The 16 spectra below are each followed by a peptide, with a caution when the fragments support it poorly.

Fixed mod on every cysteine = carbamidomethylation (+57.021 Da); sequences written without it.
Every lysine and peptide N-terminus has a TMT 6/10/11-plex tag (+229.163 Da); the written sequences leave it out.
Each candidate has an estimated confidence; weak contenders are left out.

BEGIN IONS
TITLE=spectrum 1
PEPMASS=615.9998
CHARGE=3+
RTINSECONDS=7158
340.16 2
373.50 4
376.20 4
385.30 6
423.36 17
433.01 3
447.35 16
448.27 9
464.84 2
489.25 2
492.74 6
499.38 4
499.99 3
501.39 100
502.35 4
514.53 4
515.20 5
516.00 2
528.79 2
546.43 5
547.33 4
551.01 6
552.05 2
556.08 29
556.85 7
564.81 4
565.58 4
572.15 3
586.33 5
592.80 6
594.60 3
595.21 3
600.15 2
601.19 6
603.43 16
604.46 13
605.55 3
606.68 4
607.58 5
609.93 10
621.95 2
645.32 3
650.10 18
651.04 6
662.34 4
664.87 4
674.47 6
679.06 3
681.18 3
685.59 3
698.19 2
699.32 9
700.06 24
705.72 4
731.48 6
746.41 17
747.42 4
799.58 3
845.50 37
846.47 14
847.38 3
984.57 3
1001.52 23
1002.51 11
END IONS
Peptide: LQSGMVPNQYNPLR
How sure: 0.90
Alternatives: n/a
Mass error: +0.3 ppm; Share of listed intensity explained: 43%; Protein match: Neurogenic locus notch homolog protein 1 (NOTCH1, P46531); Order taken from the database: L1-M5, P7-Q9, P12-R14
Fragment matches: y3 = 385.30, b6++ = 423.36, y4 = 499.38, y8++ = 501.39, y5 = 662.34, b5 = 746.41, b5 isotope = 747.42, b6 = 845.50, b6 isotope = 846.47, y8 = 1001.52, y8 isotope = 1002.51

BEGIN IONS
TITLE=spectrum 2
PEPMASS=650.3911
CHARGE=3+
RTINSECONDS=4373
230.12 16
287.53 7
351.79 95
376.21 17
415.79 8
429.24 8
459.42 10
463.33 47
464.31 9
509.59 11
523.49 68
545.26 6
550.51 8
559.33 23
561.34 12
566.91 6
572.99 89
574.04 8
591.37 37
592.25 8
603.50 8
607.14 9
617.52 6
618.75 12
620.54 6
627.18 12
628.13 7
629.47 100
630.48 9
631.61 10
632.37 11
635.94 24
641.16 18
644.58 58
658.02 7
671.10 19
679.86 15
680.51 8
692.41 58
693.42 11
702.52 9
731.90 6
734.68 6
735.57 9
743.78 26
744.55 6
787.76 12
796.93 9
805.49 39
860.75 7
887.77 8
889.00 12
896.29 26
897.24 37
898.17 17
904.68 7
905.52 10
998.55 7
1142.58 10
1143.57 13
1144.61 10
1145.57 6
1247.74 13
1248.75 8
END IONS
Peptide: KDQSQVLTQSK
How sure: 0.99
Alternatives: n/a
Mass error: -2.4 ppm; Share of listed intensity explained: 63%; Protein match: AP-4 complex subunit epsilon-1 (AP4E1, Q9UPM8); Order taken from the database: K1-D2
Fragment matches: b2++ = 351.79, y1 = 376.21, b3++ = 415.79, b4++ = 459.42, y2 = 463.33, y2 isotope = 464.31, b5++ = 523.49, b6++ = 572.99, y3 = 591.37, y3 isotope = 592.25, b7-H2O++ = 620.54, b7++ = 629.47, p-H2O+++ = 644.58, b8-H2O++ = 671.10, b8++ = 679.86, y4 = 692.41, y4 isotope = 693.42, b2 = 702.52, b9++ = 743.78, b10++ = 787.76, y5 = 805.49, y6 = 904.68, y9 = 1247.74, y9 isotope = 1248.75

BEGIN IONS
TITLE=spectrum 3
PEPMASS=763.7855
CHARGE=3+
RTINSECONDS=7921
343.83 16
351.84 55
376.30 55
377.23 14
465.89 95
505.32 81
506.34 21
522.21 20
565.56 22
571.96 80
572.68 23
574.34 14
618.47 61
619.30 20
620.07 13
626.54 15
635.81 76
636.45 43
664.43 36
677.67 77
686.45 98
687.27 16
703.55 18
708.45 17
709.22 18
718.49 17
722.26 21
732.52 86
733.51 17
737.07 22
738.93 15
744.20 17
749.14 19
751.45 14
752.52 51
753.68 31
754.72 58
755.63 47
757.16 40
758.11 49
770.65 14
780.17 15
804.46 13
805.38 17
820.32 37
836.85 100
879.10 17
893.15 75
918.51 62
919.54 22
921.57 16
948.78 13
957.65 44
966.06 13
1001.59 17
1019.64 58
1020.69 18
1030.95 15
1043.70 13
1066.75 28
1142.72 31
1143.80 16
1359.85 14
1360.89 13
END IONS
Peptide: KDLDLVQTWNLEK
How sure: 0.99
Alternatives: n/a
Mass error: -0.1 ppm; Share of listed intensity explained: 61%; Protein match: Microtubule-actin cross-linking factor 1, isoforms 1/2/3/4/5 (MACF1, Q9UPN3); Order taken from the database: K1-D2, L3-D4
Fragment matches: b2++ = 351.84, y1 = 376.30, y1 isotope = 377.23, b4++ = 465.89, y2 = 505.32, y2 isotope = 506.34, b6++ = 571.96, y7++ = 574.34, y3 = 618.47, y3 isotope = 619.30, b7++ = 635.81, b8++ = 686.45, y4 = 732.52, y4 isotope = 733.51, p-H2O+++ = 758.11, b9-H2O++ = 770.65, b10++ = 836.85, b11++ = 893.15, y5 = 918.51, y5 isotope = 919.54, b12-H2O++ = 948.78, b12++ = 957.65, y6-H2O = 1001.59, y6 = 1019.64, y6 isotope = 1020.69, b5 = 1043.70, b6 = 1142.72, b6 isotope = 1143.80, y9 = 1359.85, y9 isotope = 1360.89

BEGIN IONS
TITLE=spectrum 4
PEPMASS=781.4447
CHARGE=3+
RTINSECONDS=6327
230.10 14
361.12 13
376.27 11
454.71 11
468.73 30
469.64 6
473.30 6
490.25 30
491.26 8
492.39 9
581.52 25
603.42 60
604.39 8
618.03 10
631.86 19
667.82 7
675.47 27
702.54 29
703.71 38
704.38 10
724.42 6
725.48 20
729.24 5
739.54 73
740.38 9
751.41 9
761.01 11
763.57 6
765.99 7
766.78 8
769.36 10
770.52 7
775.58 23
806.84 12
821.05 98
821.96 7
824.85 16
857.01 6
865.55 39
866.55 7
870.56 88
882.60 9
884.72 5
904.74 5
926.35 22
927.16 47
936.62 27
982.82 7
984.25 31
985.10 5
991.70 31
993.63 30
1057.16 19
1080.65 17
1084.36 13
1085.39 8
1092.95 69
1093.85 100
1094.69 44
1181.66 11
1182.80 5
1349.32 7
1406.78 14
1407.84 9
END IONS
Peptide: MMSKPQTSGAYVLNK
How sure: 0.99
Alternatives: n/a
Mass error: +0.7 ppm; Share of listed intensity explained: 66%; Protein match: RNA-binding protein 27 (RBM27, Q9P2N5); Order taken from the database: K4-Q6, G9-A10
Fragment matches: b1 = 361.12, y1 = 376.27, b4++ or y6++ = 468.73, y2-NH3 = 473.30, y2 = 490.25, y2 isotope = 491.26, b2 = 492.39, b6++ = 581.52, y3 = 603.42, y3 isotope = 604.39, y13+++ = 618.03, b7++ = 631.86, b8++ = 675.47, y4 = 702.54, b9++ or y11++ = 703.71, b10++ = 739.54, p-H2O+++ = 775.58, b11++ = 821.05, y5 = 865.55, y5 isotope = 866.55, b12++ = 870.56, y12++ = 882.60, y13++ = 926.35, b13++ = 927.16, y6 or b4 = 936.62, y14-H2O++ = 982.82, b14++ = 984.25, y14++ = 991.70, y7 = 993.63, y8 = 1080.65, y9 = 1181.66, y9 isotope = 1182.80, y11 or b9 = 1406.78

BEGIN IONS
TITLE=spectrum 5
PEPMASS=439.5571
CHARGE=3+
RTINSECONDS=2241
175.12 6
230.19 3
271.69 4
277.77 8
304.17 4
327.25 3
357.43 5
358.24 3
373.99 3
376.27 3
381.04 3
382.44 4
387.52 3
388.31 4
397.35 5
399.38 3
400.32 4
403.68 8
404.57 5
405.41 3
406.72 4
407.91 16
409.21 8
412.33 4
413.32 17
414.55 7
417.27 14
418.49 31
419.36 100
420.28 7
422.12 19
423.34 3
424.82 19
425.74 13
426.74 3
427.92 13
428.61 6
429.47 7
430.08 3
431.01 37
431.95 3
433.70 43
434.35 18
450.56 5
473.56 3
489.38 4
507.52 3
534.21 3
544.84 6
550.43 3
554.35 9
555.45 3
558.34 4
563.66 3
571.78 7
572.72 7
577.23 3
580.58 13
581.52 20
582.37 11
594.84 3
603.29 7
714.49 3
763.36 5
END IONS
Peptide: STANCHLER
How sure: 0.99
Alternatives: n/a
Mass error: -0.8 ppm; Share of listed intensity explained: 23%; Protein match: Phosphatidylinositol 4-phosphate 3-kinase C2 domain-containing subunit alpha (PIK3C2A, O00443); Order taken from the database: S1-T2
Fragment matches: y1 = 175.12, y4++ = 277.77, y2 = 304.17, y3 = 417.27, b2 = 418.49, p-H2O+++ = 433.70, b3 = 489.38, y4 = 554.35, y4 isotope = 555.45, b4 = 603.29, y5 = 714.49, b5 = 763.36

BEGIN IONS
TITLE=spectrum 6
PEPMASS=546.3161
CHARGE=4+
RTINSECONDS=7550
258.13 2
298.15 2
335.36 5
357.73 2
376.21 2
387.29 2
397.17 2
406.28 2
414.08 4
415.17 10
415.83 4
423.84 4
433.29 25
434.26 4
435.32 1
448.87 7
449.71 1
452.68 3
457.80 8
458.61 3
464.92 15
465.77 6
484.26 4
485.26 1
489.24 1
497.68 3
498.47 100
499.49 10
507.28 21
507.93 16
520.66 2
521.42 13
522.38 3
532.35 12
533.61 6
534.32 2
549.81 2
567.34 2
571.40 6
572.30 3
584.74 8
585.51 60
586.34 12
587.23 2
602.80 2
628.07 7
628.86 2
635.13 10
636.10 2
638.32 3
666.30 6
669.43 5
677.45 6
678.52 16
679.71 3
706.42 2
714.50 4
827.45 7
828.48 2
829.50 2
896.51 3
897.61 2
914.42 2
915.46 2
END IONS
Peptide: LQGEGLSVAGIVCHVGK
How sure: 0.99
Alternatives: n/a
Mass error: +0.3 ppm; Share of listed intensity explained: 64%; Protein match: Dehydrogenase/reductase SDR family member 2, mitochondrial (DHRS2, Q13268); Order taken from the database: L1-G5, A9-G10, G16-K17
Fragment matches: y5++ or y2-H2O = 415.17, y2 = 433.29, y2 isotope = 434.26, y6++ = 464.92, b8-H2O++ = 498.47, b8++ = 507.28, y7++ = 521.42, y3 = 532.35, y9++ = 585.51, y10++ = 635.13, y4 = 669.43, y11++ = 678.52, b5 = 714.50, b6 = 827.45, b6 isotope = 828.48, y5 = 829.50, b7-H2O = 896.51, b7-H2O isotope = 897.61, b7 = 914.42

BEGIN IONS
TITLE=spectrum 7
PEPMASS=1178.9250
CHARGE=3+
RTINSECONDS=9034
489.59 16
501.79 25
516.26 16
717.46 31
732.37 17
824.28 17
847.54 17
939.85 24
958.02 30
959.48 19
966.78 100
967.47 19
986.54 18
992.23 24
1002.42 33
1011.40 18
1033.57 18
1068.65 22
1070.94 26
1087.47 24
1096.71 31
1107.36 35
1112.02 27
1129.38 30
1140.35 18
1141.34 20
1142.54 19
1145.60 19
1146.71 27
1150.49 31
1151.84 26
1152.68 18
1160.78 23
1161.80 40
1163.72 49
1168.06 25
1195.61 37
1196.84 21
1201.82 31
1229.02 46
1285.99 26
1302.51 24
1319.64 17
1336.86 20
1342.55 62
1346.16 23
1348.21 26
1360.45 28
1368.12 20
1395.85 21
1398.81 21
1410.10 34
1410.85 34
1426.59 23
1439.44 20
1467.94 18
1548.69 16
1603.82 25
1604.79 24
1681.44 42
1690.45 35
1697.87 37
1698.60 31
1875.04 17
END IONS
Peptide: ASTLDEIADMVLDNMIASGQLDESIRENVR
How sure: 0.60
Alternatives: n/a
Fragment matches: y8++ = 501.79, b5 = 717.46, b7 = 959.48, y17++ = 966.78, y8 = 1002.42, b9 = 1145.60, y21++ = 1195.61, y25++ = 1410.10, b13 = 1603.82, b13 isotope = 1604.79

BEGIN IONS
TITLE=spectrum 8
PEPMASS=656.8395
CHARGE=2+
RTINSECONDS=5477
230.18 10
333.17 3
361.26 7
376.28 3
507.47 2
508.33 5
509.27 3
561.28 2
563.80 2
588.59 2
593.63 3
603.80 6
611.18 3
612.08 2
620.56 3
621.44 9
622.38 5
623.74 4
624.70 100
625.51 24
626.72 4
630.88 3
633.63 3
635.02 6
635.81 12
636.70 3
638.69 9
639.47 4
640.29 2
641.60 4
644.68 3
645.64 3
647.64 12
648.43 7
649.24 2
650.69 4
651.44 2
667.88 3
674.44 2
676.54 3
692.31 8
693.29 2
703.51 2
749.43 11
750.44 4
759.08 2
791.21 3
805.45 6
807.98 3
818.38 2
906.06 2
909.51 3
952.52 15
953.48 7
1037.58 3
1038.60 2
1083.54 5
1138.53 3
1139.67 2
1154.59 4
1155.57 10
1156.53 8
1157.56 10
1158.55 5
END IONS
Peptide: MFIQCQTR
How sure: 0.99
Alternatives: n/a
Mass error: +1.1 ppm; Share of listed intensity explained: 26%; Protein match: Phosphatidylinositide phosphatase SAC2 (INPP5F, Q9Y2H2); Order taken from the database: none
Fragment matches: a1 = 333.17, b1 = 361.26, b2 = 508.33, b2 isotope = 509.27, b3 = 621.44, p-H2O++ = 647.64, y5-H2O = 674.44, y5 = 692.31, y5 isotope = 693.29, b4 = 749.43, b4 isotope = 750.44, y6 = 805.45, b5 = 909.51, y7 = 952.52, y7 isotope = 953.48, b6 = 1037.58, b6 isotope = 1038.60, b7 = 1138.53, b7 isotope = 1139.67

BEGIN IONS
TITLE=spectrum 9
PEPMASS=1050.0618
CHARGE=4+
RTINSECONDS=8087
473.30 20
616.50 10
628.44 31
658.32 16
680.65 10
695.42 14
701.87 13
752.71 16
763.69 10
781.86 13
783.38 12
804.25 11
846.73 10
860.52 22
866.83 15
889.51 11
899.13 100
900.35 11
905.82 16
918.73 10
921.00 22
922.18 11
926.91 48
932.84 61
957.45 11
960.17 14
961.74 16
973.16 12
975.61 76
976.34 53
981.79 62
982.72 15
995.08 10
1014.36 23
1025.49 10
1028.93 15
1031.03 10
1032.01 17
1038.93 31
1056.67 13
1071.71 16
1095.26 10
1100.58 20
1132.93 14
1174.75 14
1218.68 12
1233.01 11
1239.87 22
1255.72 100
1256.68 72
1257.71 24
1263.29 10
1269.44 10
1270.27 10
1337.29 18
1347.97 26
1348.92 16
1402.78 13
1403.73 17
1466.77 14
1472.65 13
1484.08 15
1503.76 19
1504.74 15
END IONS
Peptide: RVYATILNAGTNTDGFKEQGVTFPSGDIQEQLIR
How sure: 0.90
Alternatives: n/a
Mass error: -2.2 ppm; Share of listed intensity explained: 38%; Protein match: Fatty acid synthase (FASN, P49327); Order taken from the database: R1-A9, G10-T11, N12-D14, G15-E18, Q19-T22, P24-G26, D27-Q29, E30-R34
Fragment matches: b9++ = 616.50, y11++ = 628.44, y5 = 658.32, b11++ = 695.42, y12++ = 701.87, b18+++ = 804.25, b14++ = 860.52, b22+++ = 932.84, b23+++ = 981.79, y8 = 1014.36, y20++ = 1239.87, y11 = 1255.72, y11 isotope = 1256.68, y22++ or b21++ = 1347.97, y12 = 1402.78, y25++ = 1484.08, y13 or b12 = 1503.76

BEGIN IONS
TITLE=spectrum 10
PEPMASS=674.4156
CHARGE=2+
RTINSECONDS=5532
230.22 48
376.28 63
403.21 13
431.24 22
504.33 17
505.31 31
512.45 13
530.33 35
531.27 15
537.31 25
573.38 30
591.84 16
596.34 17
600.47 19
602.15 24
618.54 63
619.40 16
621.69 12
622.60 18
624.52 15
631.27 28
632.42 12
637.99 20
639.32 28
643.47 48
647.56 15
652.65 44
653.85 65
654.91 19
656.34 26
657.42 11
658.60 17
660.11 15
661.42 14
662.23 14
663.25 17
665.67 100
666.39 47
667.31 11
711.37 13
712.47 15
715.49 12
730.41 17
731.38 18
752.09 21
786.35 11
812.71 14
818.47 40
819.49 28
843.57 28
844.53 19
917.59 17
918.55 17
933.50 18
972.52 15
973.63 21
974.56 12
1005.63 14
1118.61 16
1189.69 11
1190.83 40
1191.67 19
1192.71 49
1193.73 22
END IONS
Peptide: NSVTVLEK
How sure: 0.99
Alternatives: n/a
Mass error: -0.6 ppm; Share of listed intensity explained: 38%; Protein match: HAUS augmin-like complex subunit 6 (HAUS6, Q7Z4H7); Order taken from the database: N1-S2
Fragment matches: y1 = 376.28, a2 = 403.21, b2 = 431.24, y2 = 505.31, b3 = 530.33, b3 isotope = 531.27, y3 = 618.54, y3 isotope = 619.40, b4 = 631.27, b4 isotope = 632.42, p-H2O++ = 665.67, p-NH3++ = 666.39, b5-H2O = 712.47, b5 = 730.41, y5 = 818.47, b6 = 843.57, b6 isotope = 844.53, y6 = 917.59, b7 = 972.52

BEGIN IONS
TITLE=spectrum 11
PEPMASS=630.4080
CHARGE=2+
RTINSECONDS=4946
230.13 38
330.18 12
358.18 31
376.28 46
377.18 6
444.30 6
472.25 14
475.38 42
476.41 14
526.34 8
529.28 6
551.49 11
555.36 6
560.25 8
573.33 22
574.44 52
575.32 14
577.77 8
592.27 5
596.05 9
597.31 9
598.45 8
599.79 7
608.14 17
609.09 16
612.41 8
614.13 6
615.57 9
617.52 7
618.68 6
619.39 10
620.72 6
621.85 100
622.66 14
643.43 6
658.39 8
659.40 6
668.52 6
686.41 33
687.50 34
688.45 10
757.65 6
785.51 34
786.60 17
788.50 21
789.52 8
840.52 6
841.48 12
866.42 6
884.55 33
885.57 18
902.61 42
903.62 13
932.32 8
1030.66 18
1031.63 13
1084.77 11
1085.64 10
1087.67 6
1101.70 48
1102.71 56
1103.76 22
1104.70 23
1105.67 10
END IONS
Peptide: QNTIVVK
How sure: 0.99
Alternatives: n/a
Mass error: -0.0 ppm; Share of listed intensity explained: 56%; Protein match: Protein BANP (BANP, Q8N9N5); Order taken from the database: none
Fragment matches: a1 = 330.18, b1 = 358.18, y1 = 376.28, y1 isotope = 377.18, a2 = 444.30, b2 = 472.25, y2 = 475.38, y2 isotope = 476.41, b3-H2O = 555.36, b3 = 573.33, y3 = 574.44, y3 isotope = 575.32, p-H2O++ = 621.85, a4 = 658.39, b4-H2O = 668.52, b4 = 686.41, y4 = 687.50, y4 isotope = 688.45, b5 = 785.51, b5 isotope = 786.60, y5 = 788.50, y5 isotope = 789.52, b6-H2O = 866.42, b6 = 884.55, y6 = 902.61, y6 isotope = 903.62

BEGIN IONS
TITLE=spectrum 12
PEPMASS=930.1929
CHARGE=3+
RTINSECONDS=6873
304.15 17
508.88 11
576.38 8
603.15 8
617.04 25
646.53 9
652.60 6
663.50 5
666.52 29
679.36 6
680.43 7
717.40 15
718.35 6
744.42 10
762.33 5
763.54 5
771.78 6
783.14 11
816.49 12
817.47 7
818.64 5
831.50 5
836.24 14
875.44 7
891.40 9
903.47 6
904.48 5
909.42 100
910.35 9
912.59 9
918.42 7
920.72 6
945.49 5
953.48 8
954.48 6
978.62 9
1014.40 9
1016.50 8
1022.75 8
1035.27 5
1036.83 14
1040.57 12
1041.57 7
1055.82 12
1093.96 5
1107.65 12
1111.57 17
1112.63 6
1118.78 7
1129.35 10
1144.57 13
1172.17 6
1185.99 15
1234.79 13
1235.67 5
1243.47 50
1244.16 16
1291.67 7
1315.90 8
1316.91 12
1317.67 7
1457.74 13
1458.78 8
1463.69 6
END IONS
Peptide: AASGYPVKVPLEVQEADEAK
How sure: 0.99
Alternatives: n/a
Mass error: -2.1 ppm; Share of listed intensity explained: 24%; Protein match: Valine--tRNA ligase (VARS1, P26640); Order taken from the database: A1-Y5, P6-V7, P10-E12, V13-Q14, A16-D17, E18-K20
Fragment matches: y3 = 576.38, b8++ = 617.04, b9++ = 666.52, b5 = 679.36, y5-H2O = 744.42, y5 = 762.33, b12++ = 836.24, b7 = 875.44, y6 = 891.40, b15++ = 1014.40, b16-H2O++ = 1040.57, y15++ = 1055.82, y8 = 1118.78, y11 = 1457.74, y11 isotope = 1458.78

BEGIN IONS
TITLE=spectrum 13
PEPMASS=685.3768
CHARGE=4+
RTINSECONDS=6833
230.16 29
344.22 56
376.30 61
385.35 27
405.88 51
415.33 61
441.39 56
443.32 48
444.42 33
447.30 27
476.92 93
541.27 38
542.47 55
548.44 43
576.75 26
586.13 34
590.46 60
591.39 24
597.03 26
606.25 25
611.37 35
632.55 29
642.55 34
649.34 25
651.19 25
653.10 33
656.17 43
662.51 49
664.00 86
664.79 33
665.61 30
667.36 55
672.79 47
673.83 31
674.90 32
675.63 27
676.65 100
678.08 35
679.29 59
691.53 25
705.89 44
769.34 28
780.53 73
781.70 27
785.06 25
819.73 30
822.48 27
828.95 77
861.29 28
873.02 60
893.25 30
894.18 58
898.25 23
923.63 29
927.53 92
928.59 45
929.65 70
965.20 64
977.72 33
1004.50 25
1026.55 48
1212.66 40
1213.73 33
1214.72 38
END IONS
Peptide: ALQHMAAMSSAQIVSATAIHNK
How sure: 0.90
Alternatives: n/a
Mass error: +0.3 ppm; Share of listed intensity explained: 26%; Protein match: Transcriptional enhancer factor TEF-1 (TEAD1, P28347); Order taken from the database: A1-H4, S10-A11, Q12-N21
Fragment matches: y1 = 376.30, b5++ = 405.88, b6++ = 441.39, b7++ = 476.92, b3 or b8++ = 542.47, b4 = 679.29, y11++ = 705.89, y13++ = 785.06, y14++ = 828.95, y15++ = 894.18, y16++ = 929.65, y17++ = 965.20

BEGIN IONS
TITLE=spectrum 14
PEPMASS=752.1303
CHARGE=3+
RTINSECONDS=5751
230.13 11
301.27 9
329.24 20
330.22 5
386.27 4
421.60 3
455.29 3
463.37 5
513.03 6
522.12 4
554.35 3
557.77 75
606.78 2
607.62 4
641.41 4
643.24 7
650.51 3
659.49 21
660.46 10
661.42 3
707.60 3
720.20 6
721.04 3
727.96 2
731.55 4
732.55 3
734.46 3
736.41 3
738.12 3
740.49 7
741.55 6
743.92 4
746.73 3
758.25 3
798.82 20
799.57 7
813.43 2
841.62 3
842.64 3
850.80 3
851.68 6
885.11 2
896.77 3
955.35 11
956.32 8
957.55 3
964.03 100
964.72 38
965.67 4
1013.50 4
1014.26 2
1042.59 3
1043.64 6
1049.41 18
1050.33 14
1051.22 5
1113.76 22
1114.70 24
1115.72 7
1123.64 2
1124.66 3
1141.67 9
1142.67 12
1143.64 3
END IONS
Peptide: VPQSVTNSVPKPVSK
How sure: 0.99
Alternatives: n/a
Mass error: +1.1 ppm; Share of listed intensity explained: 53%; Protein match: Rho GTPase-activating protein 32 (ARHGAP32, A7KAX9); Order taken from the database: P2-Q3, S4-V5, P10-K11, P12-V13, S14-K15
Fragment matches: a1 = 301.27, b1 = 329.24, y2 = 463.37, b3 = 554.35, y6++ = 557.77, y8++ = 650.51, y4 = 659.49, y4 isotope = 660.46, y9++ = 707.60, b5 = 740.49, b11++ or y11-H2O++ = 798.82, b6 = 841.62, y14++ = 964.03, b8 = 1042.59, y6 = 1113.76, b9-H2O = 1123.64, b9-NH3 = 1124.66, b9 = 1141.67

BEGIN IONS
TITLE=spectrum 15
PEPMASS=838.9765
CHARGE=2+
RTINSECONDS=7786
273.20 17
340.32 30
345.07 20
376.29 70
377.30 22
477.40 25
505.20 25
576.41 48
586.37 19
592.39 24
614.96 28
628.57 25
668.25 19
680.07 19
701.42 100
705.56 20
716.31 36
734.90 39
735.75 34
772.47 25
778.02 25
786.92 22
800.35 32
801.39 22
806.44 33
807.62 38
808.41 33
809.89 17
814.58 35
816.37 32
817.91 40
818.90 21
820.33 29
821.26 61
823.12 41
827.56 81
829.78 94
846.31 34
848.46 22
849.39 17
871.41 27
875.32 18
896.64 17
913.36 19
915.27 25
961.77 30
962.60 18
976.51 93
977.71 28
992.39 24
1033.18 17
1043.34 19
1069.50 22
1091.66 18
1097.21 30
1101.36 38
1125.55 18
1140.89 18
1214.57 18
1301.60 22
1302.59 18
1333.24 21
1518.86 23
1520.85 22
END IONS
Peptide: DLQDAVTELSK
How sure: 0.99
Alternatives: n/a
Mass error: -0.8 ppm; Share of listed intensity explained: 34%; Protein match: FYVE and coiled-coil domain-containing protein 1 (FYCO1, Q9BQS8); Order taken from the database: L2-Q3
Fragment matches: b1 = 345.07, y1 = 376.29, y1 isotope = 377.30, y3 = 576.41, b3 = 586.37, b4 = 701.42, y4 = 705.56, b5 = 772.47, y5 = 806.44, p-H2O++ = 829.78, b6 = 871.41, y7 = 976.51, y7 isotope = 977.71, y8 = 1091.66, b9 = 1214.57, b10 = 1301.60, b10 isotope = 1302.59

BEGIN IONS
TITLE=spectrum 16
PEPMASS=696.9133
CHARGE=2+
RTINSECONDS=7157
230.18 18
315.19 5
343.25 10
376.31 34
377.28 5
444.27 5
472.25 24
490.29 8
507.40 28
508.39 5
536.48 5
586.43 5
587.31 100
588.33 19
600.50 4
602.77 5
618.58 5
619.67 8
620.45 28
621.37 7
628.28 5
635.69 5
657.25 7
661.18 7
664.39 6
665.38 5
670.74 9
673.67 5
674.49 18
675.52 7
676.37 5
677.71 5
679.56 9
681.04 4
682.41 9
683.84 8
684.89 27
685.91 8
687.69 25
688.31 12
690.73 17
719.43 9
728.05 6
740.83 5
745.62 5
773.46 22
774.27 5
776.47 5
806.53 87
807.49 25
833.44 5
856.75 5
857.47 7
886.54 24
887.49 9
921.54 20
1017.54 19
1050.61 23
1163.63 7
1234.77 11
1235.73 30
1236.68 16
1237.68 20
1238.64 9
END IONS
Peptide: LEDSVLMK
How sure: 0.99
Alternatives: n/a
Mass error: +1.5 ppm; Share of listed intensity explained: 60%; Protein match: Rho GTPase-activating protein 21 (ARHGAP21, Q5T5U3); Order taken from the database: none
Fragment matches: a1 = 315.19, b1 = 343.25, y1 = 376.31, y1 isotope = 377.28, a2 = 444.27, b2 = 472.25, y2-NH3 = 490.29, y2 = 507.40, y2 isotope = 508.39, b3 = 587.31, b3 isotope = 588.33, y3 = 620.45, y3 isotope = 621.37, b4 = 674.49, b4 isotope = 675.52, y4 = 719.43, b5 = 773.46, b5 isotope = 774.27, y5 = 806.53, y5 isotope = 807.49, b6 = 886.54, b6 isotope = 887.49, y6 = 921.54, b7 = 1017.54, y7 = 1050.61

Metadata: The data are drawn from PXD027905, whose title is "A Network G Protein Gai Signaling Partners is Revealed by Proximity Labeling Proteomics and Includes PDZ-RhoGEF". Sample organism: Homo sapiens. Proteolysis was carried out with trypsin. Fragmentation: CID; instrument: Orbitrap Fusion. Expect fragment mass errors of up to 0.5 m/z.